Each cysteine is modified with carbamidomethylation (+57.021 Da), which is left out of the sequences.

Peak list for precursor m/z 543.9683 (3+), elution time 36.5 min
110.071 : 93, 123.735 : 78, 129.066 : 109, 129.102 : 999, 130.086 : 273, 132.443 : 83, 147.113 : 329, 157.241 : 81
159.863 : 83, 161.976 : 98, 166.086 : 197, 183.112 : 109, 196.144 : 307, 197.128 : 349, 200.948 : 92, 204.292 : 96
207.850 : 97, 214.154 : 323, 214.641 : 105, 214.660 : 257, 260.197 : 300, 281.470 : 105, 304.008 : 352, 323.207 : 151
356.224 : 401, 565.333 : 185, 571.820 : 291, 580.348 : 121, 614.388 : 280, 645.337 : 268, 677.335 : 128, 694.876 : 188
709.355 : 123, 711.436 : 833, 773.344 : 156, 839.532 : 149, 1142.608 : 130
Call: QIVM(ox)TSDKPPKEIK (secure)
Chemical formula: C71H124N18O23S; Calculated monoisotopic mass: 1628.8807 Da; Precursor error: +1.4 ppm; Intensity explained: 63%; Bonds covered: 8 of 13; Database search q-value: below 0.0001; Protein: Chromosomal replication initiator protein DnaA (dnaA, A0ABN0B9I6); Location: 234-247; Protein's organism: Helicobacter cinaedi; Precursor neutral mass: 1628.883 Da; Order taken from the database: Q1-I2, T5-D7, P10-E12
Fragment assignments: 129.102 [y1-18] | 130.086 [y1-17] | 147.113 [y1] | 214.154 [a2] | 260.197 [y2] | 323.207 [b3-18] | 356.224 [y6^2] | 565.333 [int(PPKEI)] | 571.820 [y10^2] | 614.388 [y5] | 645.337 [y11^2] | 677.335 [b12-17^2] | 694.876 [y12^2] | 711.436 [y6] | 773.344 [b7-18] | 839.532 [y7]

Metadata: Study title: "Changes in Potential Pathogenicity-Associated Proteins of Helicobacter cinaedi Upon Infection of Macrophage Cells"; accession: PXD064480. Organism of origin: Helicobacter cinaedi CCUG 18818 = ATCC BAA-847. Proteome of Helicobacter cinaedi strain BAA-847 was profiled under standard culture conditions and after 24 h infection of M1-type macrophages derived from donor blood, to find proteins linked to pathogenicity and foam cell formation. The sample: strain: ATCC BAA-847. The protease used was trypsin. The mass spectrometer used for acquisition was Q Exactive HF.